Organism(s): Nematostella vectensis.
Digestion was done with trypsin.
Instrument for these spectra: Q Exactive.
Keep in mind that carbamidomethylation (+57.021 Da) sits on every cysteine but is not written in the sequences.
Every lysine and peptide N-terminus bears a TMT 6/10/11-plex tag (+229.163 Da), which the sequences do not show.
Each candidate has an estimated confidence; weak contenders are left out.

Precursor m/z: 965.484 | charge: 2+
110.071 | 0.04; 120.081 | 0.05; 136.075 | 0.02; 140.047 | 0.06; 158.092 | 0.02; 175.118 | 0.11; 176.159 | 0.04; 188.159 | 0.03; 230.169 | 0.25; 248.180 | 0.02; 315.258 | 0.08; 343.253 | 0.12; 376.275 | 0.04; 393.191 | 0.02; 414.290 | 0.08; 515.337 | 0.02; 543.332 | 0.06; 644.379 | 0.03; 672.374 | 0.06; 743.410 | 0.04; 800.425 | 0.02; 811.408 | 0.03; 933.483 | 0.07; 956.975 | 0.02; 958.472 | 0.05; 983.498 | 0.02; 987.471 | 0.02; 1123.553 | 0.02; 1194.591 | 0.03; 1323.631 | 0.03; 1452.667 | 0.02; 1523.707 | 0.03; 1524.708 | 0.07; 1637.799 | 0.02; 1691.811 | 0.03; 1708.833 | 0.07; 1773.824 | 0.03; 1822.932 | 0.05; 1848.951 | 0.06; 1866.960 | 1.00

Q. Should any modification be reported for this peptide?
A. Modified: yes (oxidation on M7).

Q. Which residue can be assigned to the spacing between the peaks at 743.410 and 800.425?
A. Subtraction gives 57.015, which matches the residue mass of glycine (G) (57.021).

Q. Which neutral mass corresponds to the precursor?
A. First m/z − 1.00728, then × 2: 1928.953 Da.

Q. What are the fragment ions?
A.
  175.118 y_1 +R
  393.191 y_3 +SM
  811.408 y_7
  983.498 y_9 +AT
  343.253 b_1 +L
  414.290 b_2 +A
  543.332 b_3 +E
  672.374 b_4 +E
  743.410 b_5 +A
  800.425 b_6 +G
  1323.631 b_11
  158.092 y_1-NH3
  1123.553 y_11-CH4SO
  1194.591 y_12-CH4SO
  1452.667 y_14-CH4SO
  1523.707 y_15-CH4SO
  315.258 a_1
  515.337 a_3
  644.379 a_4
  933.483 precursor-CH4SO^2+
  956.975 precursor-NH3^2+
  120.081 immonium F
  230.169 tag ion

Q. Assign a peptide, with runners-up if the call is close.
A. LAEEAGM(ox)ATGFITSMR
Confidence: confident

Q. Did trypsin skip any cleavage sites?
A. No missed cleavages.

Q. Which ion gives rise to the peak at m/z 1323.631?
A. m/z 1323.631 is labelled b_11, which refers to the first 11 residues (LAEEAGMATGF), charge 1+.

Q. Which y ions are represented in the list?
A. y1, y3, y7 and y9.